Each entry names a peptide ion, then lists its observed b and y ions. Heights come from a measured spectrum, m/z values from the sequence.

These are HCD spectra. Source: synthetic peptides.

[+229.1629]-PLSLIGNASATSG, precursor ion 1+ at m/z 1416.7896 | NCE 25
440.307	21	b2
527.339	14	b3
640.423	42	b4
753.507	100	b5
777.374	5	y9
810.529	19	b6
924.572	33	b7
995.609	61	b8
1082.641	34	b9
1153.678	43	b10
1254.725	49	b11
1341.758	24	b12

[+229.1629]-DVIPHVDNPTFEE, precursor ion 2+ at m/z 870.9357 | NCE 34
345.197	17	b1
424.171	4	y3
444.266	34	b2
445.768	14	b6(2+)
503.282	37	b7(2+)
525.219	1	y4
557.350	100	b3
560.303	67	b8(2+)
608.830	15	b9(2+)
622.272	15	y5
654.402	8	b4
659.354	11	b10(2+)
732.888	4	b11(2+)
736.315	1	y6
791.461	20	b5
797.409	7	b12(2+)
890.530	6	b6
1005.557	8	b7
1119.600	9	b8
1184.522	2	y10

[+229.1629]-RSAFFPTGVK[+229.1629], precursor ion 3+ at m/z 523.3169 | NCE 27
193.639	2	b1(2+)
237.155	4	b2(2+)
238.176	2	y2(2+)
272.674	3	b3(2+)
346.208	16	b4(2+)
365.737	100	y5(2+)
376.276	36	y1
419.742	86	b5(2+)
439.271	13	y6(2+)
468.269	49	b6(2+)
475.344	11	y2
518.792	70	b7(2+)
532.366	69	y3
547.303	24	b8(2+)
596.837	23	b9(2+)
633.413	38	y4
691.409	8	b4
730.466	51	y5
838.477	33	b5
877.534	3	y6

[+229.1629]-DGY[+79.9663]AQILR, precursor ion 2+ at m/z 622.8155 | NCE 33
175.119	100	y1
288.203	31	y2
345.197	77	b1
401.287	12	y3
402.219	4	b2
529.346	3	y4
645.248	11	b3
716.285	14	b4
843.412	2	y6
844.344	43	b5
900.434	49	y7
957.428	37	b6
1070.512	29	b7

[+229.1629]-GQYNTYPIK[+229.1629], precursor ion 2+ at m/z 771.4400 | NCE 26
287.192	7	b1
376.276	55	y1
415.250	20	b2
578.314	15	b3
586.413	100	y3
692.357	19	b4
749.476	30	y4
793.404	29	b5
850.524	15	y5
956.468	76	b6
964.567	15	y6
1053.520	3	b7
1127.630	15	y7
1166.604	30	b8
1255.688	4	y8

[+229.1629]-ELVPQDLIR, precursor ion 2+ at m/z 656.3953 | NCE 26
175.119	35	y1
288.203	4	y2
359.213	40	b1
401.287	99	y3
472.297	29	b2
571.365	100	b3
741.425	57	y6
796.477	5	b5
840.494	17	y7
911.504	87	b6
953.578	28	y8
1024.588	21	b7
1137.672	22	b8

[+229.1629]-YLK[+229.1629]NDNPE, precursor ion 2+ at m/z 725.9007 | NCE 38
245.113	21	y2
359.156	2	y3
393.234	14	b1
489.313	5	b4(2+)
506.318	7	b2
546.826	100	b5(2+)
603.848	42	b6(2+)
652.374	5	b7(2+)
863.576	1	b3
945.484	4	y6
1058.568	3	y7
1092.645	4	b5
1206.688	5	b6

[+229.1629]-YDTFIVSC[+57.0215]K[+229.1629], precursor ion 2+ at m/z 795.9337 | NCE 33
376.276	36	y1
393.234	35	b1
508.260	100	b2
536.306	28	y2
609.308	31	b3
623.338	78	y3
722.407	56	y4
756.377	49	b4
835.491	24	y5
869.461	47	b5
968.529	31	b6
982.559	15	y6
1055.561	9	b7
1083.607	29	y7
1198.634	17	y8
1215.592	3	b8

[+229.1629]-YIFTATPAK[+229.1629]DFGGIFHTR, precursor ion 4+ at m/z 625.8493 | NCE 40
175.119	26	y1
207.116	4	y3(2+)
276.167	9	y2
280.651	3	y4(2+)
365.703	2	y6(2+)
393.234	60	b1
413.226	14	y3
506.318	100	b2
525.626	4	y12(3+)
560.294	21	y4
653.386	67	b3
673.378	6	y5
703.891	14	y10(2+)
726.437	8	b9(2+)
730.399	12	y6
739.409	24	y11(2+)
754.434	56	b4
783.950	3	b10(2+)
787.421	38	y7
787.936	88	y12(2+)
825.471	32	b5
838.460	9	y13(2+)
873.978	4	y14(2+)
914.506	3	b13(2+)
926.518	8	b6
934.489	32	y8
1049.516	9	y9
1094.608	3	b8
1163.635	3	b17(2+)

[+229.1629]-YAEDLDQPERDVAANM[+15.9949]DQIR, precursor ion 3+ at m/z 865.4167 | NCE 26
175.119	10	y1
393.234	5	b1
416.262	20	y3
652.822	5	y11(2+)
708.340	25	b4
781.370	15	b11(2+)
829.899	100	y14(2+)
830.904	35	b12(2+)
936.451	80	b6
943.955	25	y16(2+)
1033.510	5	y9
1064.510	5	b7
1089.994	15	b17(2+)